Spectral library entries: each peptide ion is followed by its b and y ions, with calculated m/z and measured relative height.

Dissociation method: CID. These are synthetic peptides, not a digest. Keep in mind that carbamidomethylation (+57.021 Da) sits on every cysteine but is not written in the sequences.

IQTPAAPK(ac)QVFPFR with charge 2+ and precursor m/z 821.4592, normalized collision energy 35
242.150 0.03 (b2)
343.198 0.13 (b3)
419.240 0.34 (y3)
511.287 0.02 (b5)
530.801 0.11 (y8++)
538.809 0.01 (b10++)
566.309 0.40 (y4)
582.325 0.12 (b6)
601.838 0.01 (y10++)
650.364 0.94 (y11++)
665.377 0.06 (y5)
700.888 0.68 (y12++)
734.403 0.01 (b13++)
764.917 0.02 (y13++)
793.436 0.08 (y6)
849.483 0.02 (b8)
963.541 0.01 (y7)
977.541 0.03 (b9)
1060.594 1.00 (y8)
1076.610 0.17 (b10)
1131.631 0.23 (y9)
1202.668 0.08 (y10)
1223.678 0.28 (b11)
1299.721 0.75 (y11)
1400.769 0.25 (y12)
1467.799 0.03 (b13)

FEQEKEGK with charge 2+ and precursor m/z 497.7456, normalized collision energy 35
147.113 0.03 (y1)
204.134 0.29 (y2)
231.140 0.03 (y4++)
277.118 0.33 (b2)
331.661 0.03 (b5++)
333.177 0.12 (y3)
359.690 0.14 (y6++)
396.182 0.02 (b6++)
405.177 0.10 (b3)
424.693 0.18 (b7++)
461.272 0.28 (y4)
534.219 0.14 (b4)
590.314 0.36 (y5)
662.314 0.09 (b5)
718.373 1.00 (y6)
791.357 0.42 (b6)
847.416 0.12 (y7)
848.378 0.16 (b7)

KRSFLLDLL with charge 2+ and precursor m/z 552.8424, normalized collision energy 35
245.186 0.18 (y2)
285.203 0.02 (b2)
316.698 0.01 (b5++)
360.213 0.04 (y3)
373.240 0.18 (b6++)
430.753 1.00 (b7++)
473.297 0.43 (y4)
487.295 0.95 (b8++)
519.304 0.05 (b4)
632.388 0.16 (b5)
745.472 0.38 (b6)
860.499 0.58 (b7)
973.583 0.07 (b8)
976.583 0.02 (y8)

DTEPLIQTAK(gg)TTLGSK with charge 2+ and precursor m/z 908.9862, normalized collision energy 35
291.166 0.03 (y3)
404.250 0.03 (y4)
443.177 0.01 (b4)
505.298 0.04 (y5)
556.261 0.05 (b5)
574.817 0.01 (y10++)
606.346 0.11 (y6)
631.359 0.03 (y11++)
656.841 0.01 (b11++)
669.345 0.12 (b6)
687.901 0.01 (y12++)
707.365 0.01 (b12++)
736.428 1.00 (y13++)
792.417 0.08 (b14++)
797.404 0.05 (b7)
800.949 0.06 (y14++)
835.933 0.02 (b15++)
848.484 0.12 (y7)
851.473 0.19 (y15++)
898.452 0.02 (b8)
919.521 0.09 (y8)
969.489 0.03 (b9)
1020.568 0.24 (y9)
1148.627 0.42 (y10)
1211.627 0.03 (b10)
1261.711 0.12 (y11)
1312.674 0.01 (b11)
1374.795 0.01 (y12)
1413.722 0.01 (b12)
1471.848 0.07 (y13)
1526.806 0.04 (b13)
1670.859 0.01 (b15)

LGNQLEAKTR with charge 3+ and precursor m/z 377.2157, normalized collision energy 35
171.113 0.05 (b2)
238.153 0.11 (y4++)
276.167 0.02 (y2)
302.674 0.01 (y5++)
359.216 0.05 (y6++)
413.214 0.01 (b4)
423.246 0.04 (y7++)
475.299 0.02 (y4)
480.267 0.50 (y8++)
508.778 1.00 (y9++)
604.341 0.01 (y5)
655.341 0.01 (b6)

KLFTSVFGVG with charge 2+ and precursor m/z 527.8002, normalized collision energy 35
175.108 0.02 (y2)
232.129 0.03 (y3)
242.186 0.01 (b2)
379.198 0.11 (y4)
389.255 0.08 (b3)
440.750 0.07 (b8++)
478.266 0.03 (y5)
490.302 1.00 (b4)
565.298 0.02 (y6)
577.334 0.02 (b5)
666.346 0.03 (y7)
676.403 0.14 (b6)
813.414 0.02 (y8)
823.471 0.12 (b7)
880.493 0.23 (b8)

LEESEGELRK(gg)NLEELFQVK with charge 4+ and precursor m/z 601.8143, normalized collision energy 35
243.134 0.10 (b2)
372.177 0.01 (b3)
374.240 0.01 (y3)
504.927 0.01 (b12+++)
521.308 0.06 (y4)
522.254 0.02 (b9++)
544.314 0.03 (y12+++)
547.941 0.03 (b13+++)
587.328 0.01 (y13+++)
588.251 0.01 (b5)
628.650 0.02 (b15+++)
634.392 0.05 (y5)
643.323 0.02 (b10++)
649.350 0.03 (y15+++)
677.672 0.01 (b16+++)
678.360 0.18 (y16+++)
700.344 0.05 (b11++)
721.374 1.00 (y17+++)
753.381 0.03 (b18+++)
756.886 0.02 (b12++)
763.435 0.09 (y6)
764.389 0.30 (y18+++)
815.967 0.04 (y12++)
821.408 0.03 (b13++)
885.929 0.01 (b14++)
892.477 0.07 (y7)
908.999 0.03 (y14++)
1005.562 0.01 (y8)
1017.037 0.01 (y16++)

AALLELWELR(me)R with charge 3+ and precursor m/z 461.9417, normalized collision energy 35
143.081 0.03 (b2)
256.166 0.04 (b3)
369.250 0.02 (b4)
387.224 0.01 (y5++)
443.767 0.04 (y6++)
508.288 0.18 (y7++)
564.830 0.35 (y8++)
621.372 1.00 (y9++)
656.890 0.08 (y10++)

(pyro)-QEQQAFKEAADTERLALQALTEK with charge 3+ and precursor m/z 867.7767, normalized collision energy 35
276.155 0.05 (y2)
369.140 0.21 (b3)
377.203 0.16 (y3)
401.737 0.02 (y7++)
422.203 0.01 (b7++)
437.256 0.02 (y8++)
486.725 0.02 (b8++)
490.287 0.09 (y4)
497.199 0.34 (b4)
522.243 0.03 (b9++)
557.762 0.02 (b10++)
561.324 0.11 (y5)
568.236 0.66 (b5)
571.848 0.17 (y10++)
615.275 0.07 (b11++)
636.370 0.03 (y11++)
665.799 0.05 (b12++)
686.893 1.00 (y12++)
689.383 0.08 (y6)
715.305 0.13 (b6)
730.320 0.13 (b13++)
744.407 0.22 (y13++)
779.925 0.12 (y14++)
802.467 0.13 (y7)
808.371 0.12 (b14++)
815.444 0.50 (y15++)
843.400 0.16 (b7)
873.504 0.06 (y8)
879.965 0.24 (y16++)
900.432 0.19 (b16++)
944.013 0.36 (y17++)
956.974 0.16 (b17++)
972.442 0.21 (b8)
986.588 0.09 (y9)
1017.547 0.87 (y18++)
1021.003 0.15 (b18++)
1043.479 0.16 (b9)
1053.066 0.37 (y19++)
1056.521 0.27 (b19++)
1113.063 0.09 (b20++)
1114.516 0.08 (b10)
1117.095 0.05 (y20++)
1142.689 0.05 (y10)
1163.587 0.13 (b21++)
1181.124 0.09 (y21++)
1228.109 0.13 (b22++)
1229.543 0.34 (b11)
1245.645 0.04 (y22++)
1271.732 0.02 (y11)
1330.591 0.02 (b12)
1372.779 0.03 (y12)
1459.634 0.02 (b13)
1615.735 0.02 (b14)
1629.881 0.01 (y15)
1728.819 0.02 (b15)
1799.856 0.01 (b16)

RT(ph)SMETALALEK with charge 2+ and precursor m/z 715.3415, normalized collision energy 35
276.155 0.42 (y2)
338.122 0.68 (b2)
373.226 0.02 (y7++)
389.239 0.76 (y3)
393.646 0.03 (b6++)
425.154 0.04 (b3)
429.165 0.15 (b7++)
437.748 0.06 (y8++)
460.277 0.51 (y4)
485.707 0.30 (b8++)
503.268 0.12 (y9++)
521.225 0.36 (b9++)
546.784 0.04 (y10++)
556.195 0.20 (b4)
573.361 0.57 (y5)
577.767 0.22 (b10++)
637.291 0.14 (y11++)
642.289 0.17 (b11++)
644.398 0.67 (y6)
685.237 0.44 (b5)
745.445 0.36 (y7)
786.285 0.07 (b6)
857.322 0.39 (b7)
874.488 0.22 (y8)
970.406 0.54 (b8)
1005.529 0.25 (y9)
1041.443 1.00 (b9)
1092.561 0.96 (y10)
1154.528 0.52 (b10)
1273.575 0.07 (y11)
1283.570 0.58 (b11)

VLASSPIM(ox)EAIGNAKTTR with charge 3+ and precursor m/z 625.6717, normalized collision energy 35
213.160 0.06 (b2)
284.197 0.03 (b3)
371.229 0.02 (b4)
458.261 0.01 (b5)
555.314 0.06 (b6)
604.309 0.01 (y11++)
709.377 0.14 (y13++)
752.893 0.13 (y14++)
796.409 0.26 (y15++)
800.424 0.02 (b16++)
831.928 1.00 (y16++)
888.470 0.04 (y17++)

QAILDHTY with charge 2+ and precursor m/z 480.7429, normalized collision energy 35
182.081 0.49 (y1)
200.103 0.09 (b2)
268.111 0.25 (y4++)
283.129 0.13 (y2)
313.187 0.14 (b3)
324.653 0.05 (y5++)
339.682 0.02 (b6++)
381.195 0.58 (y6++)
390.206 0.78 (b7++)
416.714 0.06 (y7++)
420.188 0.21 (y3)
426.271 0.04 (b4)
535.215 1.00 (y4)
541.298 0.03 (b5)
648.299 0.90 (y5)
678.357 0.04 (b6)
761.383 0.20 (y6)
779.405 0.35 (b7)
832.420 0.02 (y7)

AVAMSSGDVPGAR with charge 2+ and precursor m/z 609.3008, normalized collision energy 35
242.150 0.11 (b3)
303.178 0.02 (y3)
373.190 0.08 (b4)
400.230 1.00 (y4)
423.209 0.02 (y9++)
460.222 0.09 (b5)
488.729 0.08 (y10++)
499.299 0.14 (y5)
524.248 0.29 (y11++)
547.254 0.09 (b6)
614.326 0.06 (y6)
671.347 0.29 (y7)
719.303 0.09 (b8)
758.379 0.30 (y8)
818.371 0.62 (b9)
845.411 0.47 (y9)
915.424 0.01 (b10)
976.452 0.12 (y10)
1043.483 0.02 (b12)
1047.489 0.11 (y11)